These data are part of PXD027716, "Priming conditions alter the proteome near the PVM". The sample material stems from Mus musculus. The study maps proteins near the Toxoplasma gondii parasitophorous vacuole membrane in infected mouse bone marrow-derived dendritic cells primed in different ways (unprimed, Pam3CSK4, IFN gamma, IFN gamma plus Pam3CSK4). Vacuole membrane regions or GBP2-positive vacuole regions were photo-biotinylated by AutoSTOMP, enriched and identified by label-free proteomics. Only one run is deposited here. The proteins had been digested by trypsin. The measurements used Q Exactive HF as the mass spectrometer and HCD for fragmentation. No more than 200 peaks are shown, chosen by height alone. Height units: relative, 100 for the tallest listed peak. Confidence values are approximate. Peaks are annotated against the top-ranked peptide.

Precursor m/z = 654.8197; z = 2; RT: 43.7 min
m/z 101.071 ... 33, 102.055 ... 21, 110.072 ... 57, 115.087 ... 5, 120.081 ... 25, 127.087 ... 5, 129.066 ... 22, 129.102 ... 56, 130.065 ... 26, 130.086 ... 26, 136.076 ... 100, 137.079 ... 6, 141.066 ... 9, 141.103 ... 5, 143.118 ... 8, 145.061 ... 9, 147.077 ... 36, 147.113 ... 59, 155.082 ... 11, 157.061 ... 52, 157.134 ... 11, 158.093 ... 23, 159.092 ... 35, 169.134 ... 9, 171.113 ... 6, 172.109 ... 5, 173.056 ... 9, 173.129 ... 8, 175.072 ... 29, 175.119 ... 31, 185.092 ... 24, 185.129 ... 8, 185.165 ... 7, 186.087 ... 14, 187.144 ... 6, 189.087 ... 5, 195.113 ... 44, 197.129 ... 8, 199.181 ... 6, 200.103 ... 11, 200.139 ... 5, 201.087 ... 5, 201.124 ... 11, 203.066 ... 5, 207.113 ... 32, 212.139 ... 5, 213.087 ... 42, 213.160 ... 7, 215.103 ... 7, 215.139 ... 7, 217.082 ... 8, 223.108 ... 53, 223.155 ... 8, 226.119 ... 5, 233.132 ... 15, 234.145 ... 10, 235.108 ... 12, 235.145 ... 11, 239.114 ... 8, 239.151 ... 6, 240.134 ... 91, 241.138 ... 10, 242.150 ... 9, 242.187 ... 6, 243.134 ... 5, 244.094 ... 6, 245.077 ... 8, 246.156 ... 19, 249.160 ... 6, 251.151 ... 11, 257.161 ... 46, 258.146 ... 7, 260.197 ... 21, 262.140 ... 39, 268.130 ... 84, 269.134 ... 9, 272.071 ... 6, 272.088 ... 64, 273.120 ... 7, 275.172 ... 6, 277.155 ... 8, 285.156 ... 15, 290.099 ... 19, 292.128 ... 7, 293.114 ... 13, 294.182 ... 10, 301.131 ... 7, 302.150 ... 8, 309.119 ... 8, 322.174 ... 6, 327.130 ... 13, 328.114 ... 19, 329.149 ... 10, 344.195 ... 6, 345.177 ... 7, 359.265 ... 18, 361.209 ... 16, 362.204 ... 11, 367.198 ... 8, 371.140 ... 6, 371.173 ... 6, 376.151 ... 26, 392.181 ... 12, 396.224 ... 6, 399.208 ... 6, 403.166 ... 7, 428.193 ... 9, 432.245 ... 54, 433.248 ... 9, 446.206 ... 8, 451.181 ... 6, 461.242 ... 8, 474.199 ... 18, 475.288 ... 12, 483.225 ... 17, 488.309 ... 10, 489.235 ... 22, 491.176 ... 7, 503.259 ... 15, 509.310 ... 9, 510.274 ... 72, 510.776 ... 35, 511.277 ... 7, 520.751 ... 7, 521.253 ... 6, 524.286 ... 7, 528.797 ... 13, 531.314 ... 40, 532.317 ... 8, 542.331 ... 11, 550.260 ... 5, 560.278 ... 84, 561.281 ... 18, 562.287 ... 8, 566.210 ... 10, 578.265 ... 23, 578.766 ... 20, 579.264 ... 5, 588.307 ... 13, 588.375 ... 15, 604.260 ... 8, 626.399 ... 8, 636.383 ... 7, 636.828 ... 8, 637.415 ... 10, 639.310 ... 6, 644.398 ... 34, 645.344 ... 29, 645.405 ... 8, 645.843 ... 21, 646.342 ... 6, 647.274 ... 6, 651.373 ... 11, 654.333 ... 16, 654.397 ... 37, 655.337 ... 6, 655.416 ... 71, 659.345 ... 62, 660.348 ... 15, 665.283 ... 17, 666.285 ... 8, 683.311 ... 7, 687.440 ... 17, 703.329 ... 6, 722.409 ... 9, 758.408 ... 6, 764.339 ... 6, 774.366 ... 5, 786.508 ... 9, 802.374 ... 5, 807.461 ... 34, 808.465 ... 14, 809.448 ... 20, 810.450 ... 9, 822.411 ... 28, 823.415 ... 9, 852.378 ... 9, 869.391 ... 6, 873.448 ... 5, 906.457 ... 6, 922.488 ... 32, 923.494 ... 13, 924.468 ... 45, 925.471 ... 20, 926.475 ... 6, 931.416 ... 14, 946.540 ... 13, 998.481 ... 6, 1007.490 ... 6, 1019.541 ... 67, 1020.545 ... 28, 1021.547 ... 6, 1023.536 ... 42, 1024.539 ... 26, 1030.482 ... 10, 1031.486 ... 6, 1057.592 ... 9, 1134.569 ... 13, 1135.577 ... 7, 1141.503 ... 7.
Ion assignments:
y1-H2O: 129.102
y1-NH3: 130.086
Y immonium: 136.076
Y immonium isotope: 137.079
a2: 147.077
y1: 147.113
b2-H2O: 157.061
b2: 175.072
y2: 262.140
b3-H2O: 272.088
b3: 290.099
int. DPD: 328.114
y3: 361.209
int. PDY: 376.151
int. DYL: 392.181
y4: 432.245
y4 isotope: 433.248
int. PDYL: 489.235
int. DPDY: 491.176
y9++: 510.274
y9++ isotope: 510.776
y9++ 2nd isotope: 511.277
y5: 531.314
y5 isotope: 532.317
int. PDYLV: 588.307
y6: 644.398
y6 isotope: 645.405
y7: 807.461
y7 isotope: 808.465
y8: 922.488
y8 isotope: 923.494
y9: 1019.541
y9 isotope: 1020.545
y9 2nd isotope: 1021.547
y10: 1134.569
y10 isotope: 1135.577
Match: SSDPDYLVAVDK (confidence 0.99)
Formula: C57H89N13O22
Calculated monoisotopic mass: 1307.6245 Da
Backbone bonds with an ion: 10 of 11
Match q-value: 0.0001